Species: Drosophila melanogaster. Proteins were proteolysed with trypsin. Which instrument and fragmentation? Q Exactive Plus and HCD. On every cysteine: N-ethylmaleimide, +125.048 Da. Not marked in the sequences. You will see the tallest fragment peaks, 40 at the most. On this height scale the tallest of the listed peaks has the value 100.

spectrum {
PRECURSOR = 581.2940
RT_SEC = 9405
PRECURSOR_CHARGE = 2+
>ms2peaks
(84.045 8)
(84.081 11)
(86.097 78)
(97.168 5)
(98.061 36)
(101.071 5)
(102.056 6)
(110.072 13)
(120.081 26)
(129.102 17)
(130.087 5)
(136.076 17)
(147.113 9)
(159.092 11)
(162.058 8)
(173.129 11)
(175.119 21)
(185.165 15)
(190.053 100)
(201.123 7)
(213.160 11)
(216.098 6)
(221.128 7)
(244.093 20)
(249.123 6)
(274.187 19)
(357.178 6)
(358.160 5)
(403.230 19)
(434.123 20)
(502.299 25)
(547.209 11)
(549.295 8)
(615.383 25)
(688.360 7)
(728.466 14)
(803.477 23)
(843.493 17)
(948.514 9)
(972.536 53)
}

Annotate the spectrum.
m/z 175.12: y1
m/z 274.19: y2
m/z 403.23: y3
m/z 502.30: y4
m/z 615.38: y5
m/z 728.47: y6
m/z 843.49: y7
m/z 972.54: y8
m/z 190.05: b1
m/z 434.12: b3
m/z 547.21: b4
m/z 162.06: a1
m/z 549.30: p-CH4SO++
m/z 185.17: internal LV-CO
m/z 213.16: internal LV
m/z 358.16: internal EDL
m/z 84.05: E-H2O immonium
m/z 86.10: L/I immonium
m/z 102.06: E immonium

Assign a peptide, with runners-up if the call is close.
[Acetyl]-M[Oxidation]EDLLVEVR
P(correct): 0.99
Close rivals: n/a

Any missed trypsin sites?
The peptide contains none.